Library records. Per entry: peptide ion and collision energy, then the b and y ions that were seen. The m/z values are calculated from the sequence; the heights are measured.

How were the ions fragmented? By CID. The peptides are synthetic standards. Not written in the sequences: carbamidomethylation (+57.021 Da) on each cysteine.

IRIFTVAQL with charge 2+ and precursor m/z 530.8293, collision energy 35
260.160	90	y2
270.192	50	b2
331.198	170	y3
365.734	20	b6++
383.277	40	b3
401.253	210	b7++
430.266	80	y4
465.282	999	b8++
631.393	110	b5
678.382	10	y6
730.461	579	b6
791.466	40	y7
801.498	320	b7
929.557	150	b8

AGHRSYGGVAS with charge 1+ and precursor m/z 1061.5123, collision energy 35
422.226	70	b4
640.294	10	y7
672.321	60	b6
729.343	60	b7
786.364	60	b8
796.395	100	y8
885.433	120	b9
933.454	220	y9
956.470	999	b10
990.475	100	y10

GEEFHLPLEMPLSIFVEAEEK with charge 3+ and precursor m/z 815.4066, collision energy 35
276.155	25	y2
405.198	75	y3
476.235	150	y4
526.269	75	y9++
526.756	25	b9++
582.811	50	y10++
592.276	300	b10++
600.241	50	b5
605.278	150	y5
631.337	599	y11++
640.803	150	b11++
696.858	250	y12++
704.346	250	y6
713.325	50	b6
740.861	425	b13++
797.403	999	b14++
851.415	674	y7
866.447	50	y15++
870.937	300	b15++
920.471	225	b16++
923.462	50	b8
964.499	200	y8
984.992	275	b17++
1020.511	175	b18++
1051.531	225	y9
1052.505	150	b9
1085.032	150	b19++
1149.554	25	b20++
1164.615	100	y10
1183.545	350	b10
1261.667	225	y11

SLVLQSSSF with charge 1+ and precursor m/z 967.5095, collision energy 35
300.192	128	b3
340.150	23	y3
413.276	197	b4
427.182	58	y4
541.334	465	b5
555.241	430	y5
628.366	523	b6
668.325	743	y6
715.398	383	b7
767.393	569	y7
802.430	999	b8